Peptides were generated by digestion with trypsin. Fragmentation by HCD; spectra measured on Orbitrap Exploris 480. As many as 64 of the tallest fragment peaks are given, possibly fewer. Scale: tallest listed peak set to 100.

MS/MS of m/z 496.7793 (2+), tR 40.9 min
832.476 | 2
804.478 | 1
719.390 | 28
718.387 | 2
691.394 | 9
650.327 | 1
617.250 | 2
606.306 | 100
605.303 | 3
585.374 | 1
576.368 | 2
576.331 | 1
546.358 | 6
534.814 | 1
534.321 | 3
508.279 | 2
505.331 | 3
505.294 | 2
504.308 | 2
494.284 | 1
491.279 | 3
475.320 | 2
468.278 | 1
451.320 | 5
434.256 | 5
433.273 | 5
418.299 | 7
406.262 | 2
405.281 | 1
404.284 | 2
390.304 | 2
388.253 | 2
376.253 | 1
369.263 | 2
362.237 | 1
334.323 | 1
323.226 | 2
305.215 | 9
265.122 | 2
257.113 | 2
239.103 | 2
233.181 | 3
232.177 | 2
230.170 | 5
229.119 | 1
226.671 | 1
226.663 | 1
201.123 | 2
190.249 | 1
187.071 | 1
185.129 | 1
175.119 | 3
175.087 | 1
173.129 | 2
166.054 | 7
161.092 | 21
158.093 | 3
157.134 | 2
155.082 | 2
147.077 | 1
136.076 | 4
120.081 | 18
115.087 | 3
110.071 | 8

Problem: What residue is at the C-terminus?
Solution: Alanine [A].

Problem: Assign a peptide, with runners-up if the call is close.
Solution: (tmtpro)-EGDLIAA
Probability: 0.85
Alternatives: anything else - 0.15

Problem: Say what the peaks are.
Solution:
b3: 606.31
b4: 719.39
y2: 161.09
intact tag: 305.22
a4: 691.39
b1: 434.26
b2: 491.28
b5: 832.48
int DL-CO: 201.12
int IA-CO: 157.13
a1: 406.26
a5: 804.48
int DL: 229.12
int IA: 185.13

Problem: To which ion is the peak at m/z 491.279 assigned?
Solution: That peak, m/z 491.279, is b2: the first 2 residues (EG), charge 1+.

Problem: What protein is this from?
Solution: Prelamin-A/C (LMNA, P02545), residues 124 to 130.

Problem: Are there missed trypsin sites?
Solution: Missed sites: 0.